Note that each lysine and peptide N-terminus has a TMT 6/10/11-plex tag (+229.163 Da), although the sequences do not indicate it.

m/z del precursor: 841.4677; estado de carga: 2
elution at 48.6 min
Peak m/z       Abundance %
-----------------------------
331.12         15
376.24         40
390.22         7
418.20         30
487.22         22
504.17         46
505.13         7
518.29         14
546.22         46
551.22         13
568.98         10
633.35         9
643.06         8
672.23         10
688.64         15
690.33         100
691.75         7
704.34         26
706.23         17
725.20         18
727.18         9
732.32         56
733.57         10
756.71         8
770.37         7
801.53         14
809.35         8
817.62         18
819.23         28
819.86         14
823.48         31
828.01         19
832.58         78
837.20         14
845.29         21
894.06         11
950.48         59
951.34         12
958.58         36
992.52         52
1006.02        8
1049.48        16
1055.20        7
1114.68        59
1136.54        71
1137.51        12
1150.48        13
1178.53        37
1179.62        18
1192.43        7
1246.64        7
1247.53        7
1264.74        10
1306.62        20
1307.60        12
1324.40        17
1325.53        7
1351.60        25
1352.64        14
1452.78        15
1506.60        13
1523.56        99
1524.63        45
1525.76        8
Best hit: TSQWLFGEQK - 0.99
Modifications: only the fixed ones; Molecular formula: C72[13C]8H122N16[15N]2O21; Calculated monoisotopic mass: 1680.9241 Da; Error: -1.9 ppm; Backbone bonds with an ion: 9 of 9; Protein: Hemogen (HEMGN, Q9BXL5); Position in protein: 52-61; Species: Homo sapiens; Precursor neutral mass: 1680.921 Da; Cleavage: one end was not made by the enzyme
Assigned peaks:
331.12	b1+
376.24	y1+
390.22	a2+
418.20	b2+
487.22	y2-NH3+
504.17	y2+
505.13	y2+ 13C
518.29	a3+
546.22	b3+
568.98	y7++
633.35	y3+
672.23	y4-H2O+
690.33	y4+
704.34	a4+
732.32	b4+
832.58	precursor-H2O++
845.29	b5+
950.48	y6+
951.34	y6+ 13C
992.52	b6+
1049.48	b7+
1136.54	y7+
1137.51	y7+ 13C
1178.53	b8+
1179.62	b8+ 13C
1246.64	y8-H2O+
1247.53	y8-NH3+
1264.74	y8+
1306.62	b9+
1307.60	b9+ 13C
1351.60	y9+
1352.64	y9+ 13C

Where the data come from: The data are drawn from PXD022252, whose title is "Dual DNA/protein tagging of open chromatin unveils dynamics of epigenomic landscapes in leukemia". The sample was prepared from Homo sapiens. Conditions of this sample: material: nuclear lysate; extract: streptavidin enrichment of biotin-tagged chromatin proteins. Proteins were subjected to digestion with trypsin. Spectra were recorded on LTQ Orbitrap using CID fragmentation. Fragment m/z values are accurate only to about 0.5.